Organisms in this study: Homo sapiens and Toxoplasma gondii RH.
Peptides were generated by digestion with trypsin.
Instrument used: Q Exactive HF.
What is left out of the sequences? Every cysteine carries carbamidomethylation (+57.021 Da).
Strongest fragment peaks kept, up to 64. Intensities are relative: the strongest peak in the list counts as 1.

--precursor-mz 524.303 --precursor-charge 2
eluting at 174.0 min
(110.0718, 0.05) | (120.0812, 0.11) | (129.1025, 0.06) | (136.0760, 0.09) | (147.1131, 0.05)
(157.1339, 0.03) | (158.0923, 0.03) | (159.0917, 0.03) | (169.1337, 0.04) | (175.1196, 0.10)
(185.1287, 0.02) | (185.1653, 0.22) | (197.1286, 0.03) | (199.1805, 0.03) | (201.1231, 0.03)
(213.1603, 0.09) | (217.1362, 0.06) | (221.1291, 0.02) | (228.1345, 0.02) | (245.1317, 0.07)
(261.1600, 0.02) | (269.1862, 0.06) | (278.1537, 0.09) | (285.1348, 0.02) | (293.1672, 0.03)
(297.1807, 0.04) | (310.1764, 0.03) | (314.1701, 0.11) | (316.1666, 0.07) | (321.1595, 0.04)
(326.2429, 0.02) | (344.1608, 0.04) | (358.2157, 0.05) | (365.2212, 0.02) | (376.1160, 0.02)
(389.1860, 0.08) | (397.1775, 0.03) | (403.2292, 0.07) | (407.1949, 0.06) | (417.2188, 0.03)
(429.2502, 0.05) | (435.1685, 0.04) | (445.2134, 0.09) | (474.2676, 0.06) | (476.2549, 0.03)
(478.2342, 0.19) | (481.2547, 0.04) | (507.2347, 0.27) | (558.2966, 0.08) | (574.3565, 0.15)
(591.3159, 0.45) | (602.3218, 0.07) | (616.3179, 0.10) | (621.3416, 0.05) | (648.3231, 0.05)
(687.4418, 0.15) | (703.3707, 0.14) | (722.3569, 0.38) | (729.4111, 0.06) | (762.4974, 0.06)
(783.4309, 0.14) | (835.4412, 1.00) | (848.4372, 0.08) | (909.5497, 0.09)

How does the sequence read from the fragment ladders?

Neutral precursor mass: 1046.591 Da, from m/z 524.303 at charge 2+.

The y-ion series, read from the C-terminus, with a start of 19.018 (water plus a proton):
y1 147.1131: +128.0953 = K
y2 278.1537: +131.0406 = M
y3 407.1949: +129.0412 = E
y4 478.2342: +71.0393 = A
y5 591.3159: +113.0817 = L/I
y6 722.3569: +131.0410 = M
y7 835.4412: +113.0843 = L/I
Going from the last y ion to the whole peptide (MH+): 212.16 = tentatively L/I + V, order unknown

Start at 1.007 (a proton) and follow the b series from the N-terminus:
b2 213.1603: +212.1530 = tentatively L/I + V, order unknown
b3 326.2429: +113.0826 = L/I

Result: <212.1530>LMLAEMK, incomplete where a mass is shown. L stands for leucine or isoleucine, which have the same mass.

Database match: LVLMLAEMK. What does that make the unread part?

The gap of 212.1530 is LV, calculated 212.152.
Calculated mass 1046.587 Da; observed 1046.591 Da.

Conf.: 99%
Matched peaks: 129.10 y1-H2O, 147.11 y1, 157.13 int(LA-CO), 185.13 int(LA), 185.17 a2, 213.16 b2, 217.14 int(LM-CO), 245.13 int(LM), 278.15 y2, 314.17 int(LAE), 316.17 int(MLA), 326.24 b3, 358.22 int(LML), 389.19 y3-H2O, 407.19 y3, 429.25 int(LMLA), 445.21 int(MLAE), 478.23 y4, 591.32 y5, 722.36 y6, 835.44 y7
Probably mixed in: VPPAINQFTQALDR/3 at m/z 523.95, with 175.12 y1, 197.13 b2, 365.22 b4, 403.23 y3, 474.27 y4, 602.32 y5, 703.37 y6